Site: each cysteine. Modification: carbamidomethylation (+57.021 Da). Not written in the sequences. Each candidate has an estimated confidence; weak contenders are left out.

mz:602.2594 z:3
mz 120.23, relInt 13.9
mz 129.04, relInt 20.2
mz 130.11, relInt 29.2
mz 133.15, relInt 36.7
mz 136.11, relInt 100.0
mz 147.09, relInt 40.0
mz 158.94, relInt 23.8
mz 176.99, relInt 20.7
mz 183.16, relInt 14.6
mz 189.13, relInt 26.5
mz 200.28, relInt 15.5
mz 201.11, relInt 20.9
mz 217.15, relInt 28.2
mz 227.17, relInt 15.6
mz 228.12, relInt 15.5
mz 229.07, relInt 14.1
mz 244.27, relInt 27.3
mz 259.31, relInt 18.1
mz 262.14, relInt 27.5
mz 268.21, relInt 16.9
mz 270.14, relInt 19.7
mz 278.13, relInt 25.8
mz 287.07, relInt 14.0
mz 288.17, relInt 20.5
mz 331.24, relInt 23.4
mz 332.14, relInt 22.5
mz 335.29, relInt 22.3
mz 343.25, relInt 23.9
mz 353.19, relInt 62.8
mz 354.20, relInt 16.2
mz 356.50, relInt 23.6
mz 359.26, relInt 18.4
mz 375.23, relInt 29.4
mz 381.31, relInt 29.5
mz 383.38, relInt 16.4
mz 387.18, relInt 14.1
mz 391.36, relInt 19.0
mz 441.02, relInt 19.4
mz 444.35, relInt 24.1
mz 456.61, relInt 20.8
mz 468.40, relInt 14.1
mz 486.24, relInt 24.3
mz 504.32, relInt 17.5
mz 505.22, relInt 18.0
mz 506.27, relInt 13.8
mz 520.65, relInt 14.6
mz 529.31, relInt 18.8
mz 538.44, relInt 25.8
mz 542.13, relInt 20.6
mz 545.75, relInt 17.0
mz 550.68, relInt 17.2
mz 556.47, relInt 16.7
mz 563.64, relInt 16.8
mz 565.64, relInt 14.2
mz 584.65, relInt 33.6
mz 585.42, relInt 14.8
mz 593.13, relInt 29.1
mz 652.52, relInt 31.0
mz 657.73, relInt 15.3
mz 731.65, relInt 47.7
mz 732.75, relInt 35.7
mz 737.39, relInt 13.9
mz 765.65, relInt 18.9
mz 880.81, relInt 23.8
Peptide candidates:
  SEDDGYEEDINFLMK (prob. 99%)
Mods: none | Chemical formula: C77H113N17O31S | Calculated monoisotopic mass: 1803.7509 Da | Precursor mass error: +3.0 ppm | Bonds covered: 10 of 14 | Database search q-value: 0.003 | Order not shown by the fragments: S1-E2, D4-G5, Y6-E8
Labelled peaks: 120.23 is Imm-F, 136.11 is Imm-Y, 147.09 is y1, 189.13 is a2, 217.15 is b2, 278.13 is y2, 391.36 is y3, 441.02 is y7++, 486.24 is b5-H2O, 504.32 is b5, 538.44 is y4, 652.52 is y5, 737.39 is y12++, 765.65 is y6

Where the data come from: Sample origin: Sus scrofa domesticus. Conditions of this sample: strain: Yorkshire; material: seminal plasma extracellular vesicles; extract: ultracentrifugation-isolated vesicles, urea lysis, FASP trypsin digest. Digestion: trypsin. Spectra were acquired by HCD fragmentation; the instrument was Orbitrap Fusion. Fragment tolerance: 0.5 m/z.